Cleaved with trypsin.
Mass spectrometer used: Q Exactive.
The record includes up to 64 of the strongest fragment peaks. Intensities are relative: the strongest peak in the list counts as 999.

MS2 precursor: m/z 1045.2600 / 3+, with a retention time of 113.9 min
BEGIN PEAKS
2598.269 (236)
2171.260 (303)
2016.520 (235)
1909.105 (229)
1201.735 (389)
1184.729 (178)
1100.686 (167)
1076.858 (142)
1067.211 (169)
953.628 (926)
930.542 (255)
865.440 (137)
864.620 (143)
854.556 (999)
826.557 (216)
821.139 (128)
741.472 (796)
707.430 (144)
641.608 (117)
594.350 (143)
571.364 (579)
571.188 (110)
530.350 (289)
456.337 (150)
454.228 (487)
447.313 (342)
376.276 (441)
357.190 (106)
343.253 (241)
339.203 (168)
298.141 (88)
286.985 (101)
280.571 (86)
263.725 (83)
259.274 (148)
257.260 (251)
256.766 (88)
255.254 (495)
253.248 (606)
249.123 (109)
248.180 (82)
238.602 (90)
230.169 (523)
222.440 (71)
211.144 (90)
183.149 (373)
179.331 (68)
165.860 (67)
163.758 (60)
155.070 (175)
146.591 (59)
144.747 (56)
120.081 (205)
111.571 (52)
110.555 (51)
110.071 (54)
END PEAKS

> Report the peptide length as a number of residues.
It contains 25 residues.

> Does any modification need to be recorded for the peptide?
Yes. Reportable: a TMT 6/10/11-plex tag on the N-terminus, oxidation on M23 and a TMT 6/10/11-plex tag on K25.

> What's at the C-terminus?
The residue is lysine (K).

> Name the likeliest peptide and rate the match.
#1 (+229.16)-LIDLGLVFTPIQDAITEAAESLM(+15.99)AK(+229.16) | 0.99

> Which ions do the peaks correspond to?
120.081 (Imm-F), 183.149 (internal-PI-CO), 211.144 (internal-PI), 230.169 (tag ion), 249.123 (internal-FT), 339.203 (internal-PIQ), 343.253 (b1), 376.276 (y1), 447.313 (y2), 454.228 (internal-PIQD), 456.337 (b2), 530.350 (y3-CH4SO), 571.364 (b3), 594.350 (y3), 707.430 (y4), 741.472 (b5), 826.557 (a6), 854.556 (b6), 930.542 (y7-CH4SO), 953.628 (b7), 1100.686 (b8), 1201.735 (b9)

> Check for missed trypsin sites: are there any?
No, none.

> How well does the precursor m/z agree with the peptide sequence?
Theoretical m/z = 1045.2539, thus error = +5.9 ppm.